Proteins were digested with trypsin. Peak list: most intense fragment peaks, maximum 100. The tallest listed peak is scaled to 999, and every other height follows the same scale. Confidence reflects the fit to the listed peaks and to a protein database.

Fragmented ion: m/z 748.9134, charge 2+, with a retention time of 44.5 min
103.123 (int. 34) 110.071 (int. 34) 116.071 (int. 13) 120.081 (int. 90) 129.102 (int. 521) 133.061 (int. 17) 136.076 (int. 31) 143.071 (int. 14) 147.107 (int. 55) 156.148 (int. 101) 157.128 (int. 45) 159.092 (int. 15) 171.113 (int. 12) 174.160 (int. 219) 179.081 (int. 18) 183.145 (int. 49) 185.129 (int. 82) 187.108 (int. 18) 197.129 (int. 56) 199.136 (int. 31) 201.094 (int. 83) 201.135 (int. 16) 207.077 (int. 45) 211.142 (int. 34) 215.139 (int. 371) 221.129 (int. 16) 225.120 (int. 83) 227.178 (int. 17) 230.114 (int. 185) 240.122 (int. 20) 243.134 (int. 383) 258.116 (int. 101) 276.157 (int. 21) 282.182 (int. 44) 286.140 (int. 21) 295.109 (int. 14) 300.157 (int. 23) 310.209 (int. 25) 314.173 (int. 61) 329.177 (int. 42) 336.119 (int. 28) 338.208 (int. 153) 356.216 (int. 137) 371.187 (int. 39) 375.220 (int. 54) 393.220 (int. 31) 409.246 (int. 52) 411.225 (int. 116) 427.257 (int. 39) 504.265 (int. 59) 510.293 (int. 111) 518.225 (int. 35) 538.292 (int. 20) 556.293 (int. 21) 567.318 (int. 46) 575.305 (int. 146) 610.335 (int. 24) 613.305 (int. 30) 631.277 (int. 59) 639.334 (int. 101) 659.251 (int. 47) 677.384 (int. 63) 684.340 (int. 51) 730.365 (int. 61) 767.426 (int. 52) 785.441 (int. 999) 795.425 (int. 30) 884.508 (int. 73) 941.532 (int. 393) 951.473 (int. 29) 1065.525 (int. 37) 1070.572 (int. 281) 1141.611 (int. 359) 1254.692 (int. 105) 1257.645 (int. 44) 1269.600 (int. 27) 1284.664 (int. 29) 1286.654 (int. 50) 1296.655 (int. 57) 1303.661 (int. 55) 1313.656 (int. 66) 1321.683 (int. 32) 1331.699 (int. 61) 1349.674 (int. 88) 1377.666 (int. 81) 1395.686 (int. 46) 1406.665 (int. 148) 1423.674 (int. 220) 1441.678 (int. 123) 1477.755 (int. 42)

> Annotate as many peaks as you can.
| m/z | ion |
|---|---|
| 276.16 | y2 |
| 375.22 | y3 |
| 504.27 | y4 |
| 575.31 | y5 |
| 785.44 | y7 |
| 393.22 | y7(2+) |
| 884.51 | y8 |
| 941.53 | y9 |
| 1070.57 | y10 |
| 1141.61 | y11 |
| 1254.69 | y12 |
| 243.13 | b2 |
| 356.22 | b3 |
| 427.26 | b4 |
| 556.29 | b5 |
| 129.10 | y1-H2O |
| 767.43 | y7-H2O |
| 225.12 | b2-H2O |
| 338.21 | b3-H2O |
| 409.25 | b4-H2O |
| 538.29 | b5-H2O |
| 215.14 | a2 |
| 185.13 | internal LA |
| 197.13 | internal VP |
| 211.14 | internal PI |
| 282.18 | internal PIA |
| 286.14 | internal EGV |
| 300.16 | internal AEV |
| 314.17 | internal LAE |
| 411.23 | internal PIAE |
| 510.29 | internal PIAEV |
| 639.33 | internal PIAEVE |

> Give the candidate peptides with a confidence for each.
* ELLAEGVPIAEVEK	99%

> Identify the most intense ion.
The ion y7 accounts for m/z 785.441: the last 7 residues (PIAEVEK), charge 1+.

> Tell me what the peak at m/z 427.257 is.
Peak at m/z 427.257, assigned b4: the first 4 residues (ELLA), charge 1+.